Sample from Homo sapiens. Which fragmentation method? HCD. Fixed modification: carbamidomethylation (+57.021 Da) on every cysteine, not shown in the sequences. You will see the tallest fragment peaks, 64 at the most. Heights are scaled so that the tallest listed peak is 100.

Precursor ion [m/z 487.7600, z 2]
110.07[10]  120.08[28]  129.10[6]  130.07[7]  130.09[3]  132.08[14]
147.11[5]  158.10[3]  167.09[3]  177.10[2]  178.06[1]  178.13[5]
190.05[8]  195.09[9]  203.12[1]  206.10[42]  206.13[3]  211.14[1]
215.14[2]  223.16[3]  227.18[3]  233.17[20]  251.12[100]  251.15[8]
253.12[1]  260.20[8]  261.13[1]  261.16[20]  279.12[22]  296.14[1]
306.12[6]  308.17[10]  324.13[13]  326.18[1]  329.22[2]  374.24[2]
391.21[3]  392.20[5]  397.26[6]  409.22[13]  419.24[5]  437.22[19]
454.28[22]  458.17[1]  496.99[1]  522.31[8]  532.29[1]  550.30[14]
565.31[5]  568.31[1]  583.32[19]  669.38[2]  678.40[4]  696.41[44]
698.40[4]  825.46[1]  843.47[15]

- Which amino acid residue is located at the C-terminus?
  K = lysine.

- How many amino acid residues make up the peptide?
  Its length is 8 residues.

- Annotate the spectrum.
  - a2, 251.12
- y6, 696.41
- imm. F, 120.08
- y4, 454.28
- b2, 279.12
- int(FL), 261.16
- int(FL-28), 233.17
- y5, 583.32
- int(LEGH), 437.22
- y7, 843.47
- int(EGH), 324.13
- int(GHL), 308.17
- imm. H, 110.07
- int(GH), 195.09
- int(HL), 251.15
- y2, 260.20
- int(EGH-18), 306.12
- y3, 397.26
- y1-18, 129.10
- y1, 147.11
- y5-18, 565.31
- b3, 392.20
- y6-18, 678.40
- y1-17, 130.09
- int(GH-28), 167.09
- int(HL-28), 223.16
- y7-18, 825.46

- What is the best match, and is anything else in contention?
  MFLEGHLK
Estimated confidence: 99%
Other candidates: none close

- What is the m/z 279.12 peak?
  The identity of the m/z 279.12 peak is b2: the first 2 residues (MF), charge 1+.

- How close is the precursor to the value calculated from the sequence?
  Compared with the calculated m/z (487.7600), the error amounts to -0.1 ppm.